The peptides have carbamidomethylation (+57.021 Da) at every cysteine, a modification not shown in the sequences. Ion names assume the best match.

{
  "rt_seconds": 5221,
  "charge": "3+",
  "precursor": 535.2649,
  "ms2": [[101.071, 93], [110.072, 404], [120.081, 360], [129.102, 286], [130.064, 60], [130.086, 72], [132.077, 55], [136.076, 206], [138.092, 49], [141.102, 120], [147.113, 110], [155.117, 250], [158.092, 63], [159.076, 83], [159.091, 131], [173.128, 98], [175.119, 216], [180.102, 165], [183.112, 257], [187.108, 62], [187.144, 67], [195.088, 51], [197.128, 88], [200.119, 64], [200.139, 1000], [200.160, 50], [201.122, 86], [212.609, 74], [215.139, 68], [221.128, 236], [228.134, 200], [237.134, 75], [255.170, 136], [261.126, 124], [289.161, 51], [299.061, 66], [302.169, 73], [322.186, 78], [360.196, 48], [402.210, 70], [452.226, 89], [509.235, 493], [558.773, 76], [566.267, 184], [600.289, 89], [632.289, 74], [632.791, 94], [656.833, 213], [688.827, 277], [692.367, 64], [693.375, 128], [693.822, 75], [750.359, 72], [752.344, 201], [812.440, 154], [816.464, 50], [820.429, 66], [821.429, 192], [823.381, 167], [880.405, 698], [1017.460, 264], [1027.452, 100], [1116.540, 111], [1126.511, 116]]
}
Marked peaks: {"175.119": "y1 +R", "289.161": "y2 +N", "452.226": "y3 +Y", "566.267": "y4 +N", "752.344": "y5 +W", "823.381": "y6 +A", "880.405": "y7 +G", "1017.460": "y8 +H", "509.235": "y8(2+)", "1116.540": "y9 +V", "558.773": "y9(2+)", "632.289": "y10(2+) +M(ox)", "688.827": "y11(2+) +L", "228.134": "b2 +NL", "158.092": "y1-NH3", "600.289": "y10-CH4SO(2+)", "656.833": "y11-CH4SO(2+)", "200.139": "a2", "195.088": "HG internal", "237.134": "VH internal", "261.126": "LM(ox) internal", "360.196": "LM(ox)V internal", "110.072": "immonium H", "136.076": "immonium Y", "159.091": "immonium W", "632.791": "y10(2+) iso1"}
Best candidate: NLLM(ox)VHGAWNYNR (high, 99%)
Molecular formula: C71H106N22O19S
Explained intensity: 57%
Bond coverage: 11 of 12
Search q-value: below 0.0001
Source protein: Phospholipid-transporting ATPase IA (Atp8a1, P70704)
Protein positions: 842-854
Measured neutral mass: 1602.773 Da

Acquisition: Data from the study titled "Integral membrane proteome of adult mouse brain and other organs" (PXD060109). The sample comes from Mus musculus. Recorded for this sample: genotype: wild type; material: spleen; extract: integral membrane fraction (carbonate-extracted); time: adult. Proteolysis was carried out with trypsin.